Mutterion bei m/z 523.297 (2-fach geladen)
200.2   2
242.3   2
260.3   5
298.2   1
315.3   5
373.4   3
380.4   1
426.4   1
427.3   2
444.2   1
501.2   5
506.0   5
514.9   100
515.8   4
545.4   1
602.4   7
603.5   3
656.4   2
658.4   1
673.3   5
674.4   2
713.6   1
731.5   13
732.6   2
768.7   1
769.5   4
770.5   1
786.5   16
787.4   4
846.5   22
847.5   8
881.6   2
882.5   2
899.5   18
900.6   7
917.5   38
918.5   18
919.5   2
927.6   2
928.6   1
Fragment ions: y2 at 260.3, b3 at 315.3, y3 at 373.4, b4 at 444.2, y4 at 501.2, y5 at 602.4, y5 isotope at 603.5, b6-NH3 at 656.4, b6 at 673.3, b6 isotope at 674.4, y6 at 731.5, y6 isotope at 732.6, b7-NH3 at 769.5, b7-NH3 isotope at 770.5, b7 at 786.5, b7 isotope at 787.4, y7 at 846.5, y7 isotope at 847.5, b8-NH3 at 882.5, b8 at 899.5, y8 at 917.5, y8 isotope at 918.5
Top hit: KADETQILK
ID confidence: 99%
PTMs: none | Theoretical neutral mass: 1044.5815 Da | Share of listed intensity explained: 57%

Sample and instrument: The study's record names Bathymodiolus thermophilus and Bathymodiolus azoricus. The peptides result from digestion with trypsin. Fragment masses are of low resolution, good to about 0.5 m/z.